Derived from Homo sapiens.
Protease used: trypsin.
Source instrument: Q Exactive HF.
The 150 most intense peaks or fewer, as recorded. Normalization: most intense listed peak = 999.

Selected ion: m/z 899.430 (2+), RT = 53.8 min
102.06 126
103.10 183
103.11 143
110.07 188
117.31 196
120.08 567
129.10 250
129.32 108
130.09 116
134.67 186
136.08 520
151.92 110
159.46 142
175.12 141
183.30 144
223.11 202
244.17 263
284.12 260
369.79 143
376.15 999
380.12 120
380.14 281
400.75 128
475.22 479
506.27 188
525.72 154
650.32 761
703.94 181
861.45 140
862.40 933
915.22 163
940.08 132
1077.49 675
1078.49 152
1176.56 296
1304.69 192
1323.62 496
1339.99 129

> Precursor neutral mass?
The neutral mass is 1796.845 Da, from (m/z − 1.00728) × 2.

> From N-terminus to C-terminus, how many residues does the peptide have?
Residue count: 16.

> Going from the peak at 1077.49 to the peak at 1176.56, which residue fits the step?
Subtraction gives 99.07, which matches the residue mass of valine (V) (99.07).

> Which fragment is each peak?
y1+ +R: 175.12
y4+ +PAY: 506.27
y6+ +GS: 650.32
y8+ +PD: 862.40
y10+ +TN: 1077.49
y11+ +V: 1176.56
b3+ +DLM(ox): 376.15
b4+ +V: 475.22
imm. F: 120.08
imm. Y: 136.08
y10+ isotope: 1078.49

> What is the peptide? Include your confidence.
  DLM(ox)VFVTNPDGSPAYR (confident)

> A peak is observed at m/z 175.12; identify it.
The ion y1+ gives the peak at m/z 175.12; it corresponds to the last residue (R), charge 1+.

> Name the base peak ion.
What appears at m/z 376.15 is b3+, namely the first 3 residues (DLM), charge 1+.

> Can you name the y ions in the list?
y1, y4, y6, y8, y10 and y11.